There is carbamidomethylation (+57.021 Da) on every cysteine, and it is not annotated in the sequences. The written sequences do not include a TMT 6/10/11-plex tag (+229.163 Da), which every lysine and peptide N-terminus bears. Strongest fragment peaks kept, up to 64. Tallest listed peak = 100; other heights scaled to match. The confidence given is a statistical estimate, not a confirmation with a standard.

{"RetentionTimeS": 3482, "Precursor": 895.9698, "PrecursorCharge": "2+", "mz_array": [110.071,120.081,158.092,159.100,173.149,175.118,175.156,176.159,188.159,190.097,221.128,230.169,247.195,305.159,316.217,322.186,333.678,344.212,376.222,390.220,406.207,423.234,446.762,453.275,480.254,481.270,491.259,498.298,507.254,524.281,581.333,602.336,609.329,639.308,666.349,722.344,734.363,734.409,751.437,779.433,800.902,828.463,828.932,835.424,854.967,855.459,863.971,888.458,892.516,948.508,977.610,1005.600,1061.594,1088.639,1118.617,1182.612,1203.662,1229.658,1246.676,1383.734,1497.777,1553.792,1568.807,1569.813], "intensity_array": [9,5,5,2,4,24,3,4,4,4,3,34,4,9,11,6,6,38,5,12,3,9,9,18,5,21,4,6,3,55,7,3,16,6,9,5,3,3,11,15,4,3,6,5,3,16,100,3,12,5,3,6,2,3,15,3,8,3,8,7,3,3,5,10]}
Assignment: NHQGLLLM[Oxidation]DTTFR
Conf.: almost certain, 99%
PTMs: oxidation on M8
Chemical formula: C75[13C]4H128N21[15N]O23S
Calculated monoisotopic mass: 1789.9348 Da
Precursor mass error: -5.4 ppm
Intensity explained: 79%
Bonds covered: 12 of 12
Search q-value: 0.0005
Measured neutral mass: 1789.925 Da
Interpreted peaks: 863.971 precursor-CH4SO(2+) | 524.281 y4 | 344.212 b1 | 230.169 intact tag | 175.118 y1 | 481.270 b2 | 453.275 a2 | 609.329 b3 | 1118.617 y10-CH4SO | 779.433 b5 | 892.516 b6 | 751.437 a5 | 316.217 a1 | 446.762 b6(2+) | 666.349 b4 | 110.071 imm(H) | 305.159 y2-NH3 | 423.234 y3 | 1246.676 y11-CH4SO | 1203.662 b9-CH4SO | 1383.734 y12-CH4SO | 581.333 a3 | 639.308 y5 | 322.186 y2 | 1005.600 b7 | 835.424 y7-CH4SO | 722.344 y6-CH4SO | 120.081 imm(F) | 948.508 y8-CH4SO | 158.092 y1-NH3 | 406.207 y3-NH3 | 1182.612 y10 | 507.254 y4-NH3 | 1088.639 b8-CH4SO | 977.610 a7 | 1061.594 y9-CH4SO

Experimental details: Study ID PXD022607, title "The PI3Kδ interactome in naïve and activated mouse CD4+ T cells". The sample originates from Mus musculus. The sample: material: CD4+ T cell blasts; extract: streptavidin affinity purification; mixed: p110δ-AviTag vs control pull-down, unstimulated vs TCR-stimulated. The proteins were cleaved with trypsin. Recorded with HCD fragmentation (instrument: Q Exactive Plus).